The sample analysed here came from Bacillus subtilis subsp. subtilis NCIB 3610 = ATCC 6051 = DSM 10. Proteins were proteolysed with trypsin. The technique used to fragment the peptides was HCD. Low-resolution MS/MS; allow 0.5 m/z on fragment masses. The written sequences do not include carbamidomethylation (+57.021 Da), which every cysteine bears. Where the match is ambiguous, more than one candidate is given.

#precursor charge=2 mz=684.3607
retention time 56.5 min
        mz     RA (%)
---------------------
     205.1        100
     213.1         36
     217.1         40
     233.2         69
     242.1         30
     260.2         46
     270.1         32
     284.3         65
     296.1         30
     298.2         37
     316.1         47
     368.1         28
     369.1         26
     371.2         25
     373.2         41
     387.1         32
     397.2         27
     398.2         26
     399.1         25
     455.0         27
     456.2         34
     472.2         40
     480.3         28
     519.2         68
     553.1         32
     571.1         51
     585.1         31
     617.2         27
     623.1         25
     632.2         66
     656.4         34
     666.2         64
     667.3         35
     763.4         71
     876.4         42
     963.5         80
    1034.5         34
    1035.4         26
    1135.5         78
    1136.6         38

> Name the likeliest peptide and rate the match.
TMTASLMLGAMLK [near certain]

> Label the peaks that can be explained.
a2+ 205.1
y9+ 963.5
y11+ 1135.5
y7+ 763.4
b2+ 233.2
y5+ 519.2
y6+ 632.2
b3-H2O+ 316.1
y2+ 260.2
y8+ 876.4
y3-H2O+ 373.2
y11+ isotope 1136.6
y10+ 1034.5
b4-H2O+ 387.1
y2-H2O+ 242.1
y10+ isotope 1035.4

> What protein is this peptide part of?
33 kDa chaperonin (hslO, P37565), residues 45 to 57.

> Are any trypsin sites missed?
No site was missed.

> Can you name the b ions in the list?
b2.

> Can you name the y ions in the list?
y2, y5, y6, y7, y8, y9, y10 and y11.